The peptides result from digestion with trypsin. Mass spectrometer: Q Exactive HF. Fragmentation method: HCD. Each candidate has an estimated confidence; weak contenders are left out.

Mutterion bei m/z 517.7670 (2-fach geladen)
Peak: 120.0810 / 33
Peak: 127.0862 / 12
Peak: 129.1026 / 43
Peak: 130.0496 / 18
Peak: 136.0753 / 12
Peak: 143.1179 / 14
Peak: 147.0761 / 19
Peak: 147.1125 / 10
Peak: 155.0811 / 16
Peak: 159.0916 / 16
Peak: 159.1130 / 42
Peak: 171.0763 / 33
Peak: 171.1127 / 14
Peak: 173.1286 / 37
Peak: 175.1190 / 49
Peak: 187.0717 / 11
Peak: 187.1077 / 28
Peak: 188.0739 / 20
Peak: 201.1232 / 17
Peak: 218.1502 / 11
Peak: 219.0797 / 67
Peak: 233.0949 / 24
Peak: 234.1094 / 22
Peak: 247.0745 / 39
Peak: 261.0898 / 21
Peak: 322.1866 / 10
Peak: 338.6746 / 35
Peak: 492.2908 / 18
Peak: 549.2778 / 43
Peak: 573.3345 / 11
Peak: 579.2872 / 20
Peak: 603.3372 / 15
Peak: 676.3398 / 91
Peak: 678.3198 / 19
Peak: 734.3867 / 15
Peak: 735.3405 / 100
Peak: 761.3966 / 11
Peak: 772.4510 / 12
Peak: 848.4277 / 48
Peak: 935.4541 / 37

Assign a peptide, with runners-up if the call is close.
1. VSLGETWSR (confidence 0.99)

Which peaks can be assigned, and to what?
735.3405 (y6); 175.1190 (y1); 848.4277 (y7); 549.2778 (y4); 159.1130 (a2); 935.4541 (y8); 187.1077 (b2); 678.3198 (y5); 159.0916 (Imm-W)

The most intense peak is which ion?
At m/z 735.3405 the ion is y6, which denotes the last 6 residues (GETWSR), charge 1+.

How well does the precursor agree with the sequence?
The error is +0.2 ppm relative to the theoretical m/z of 517.7669.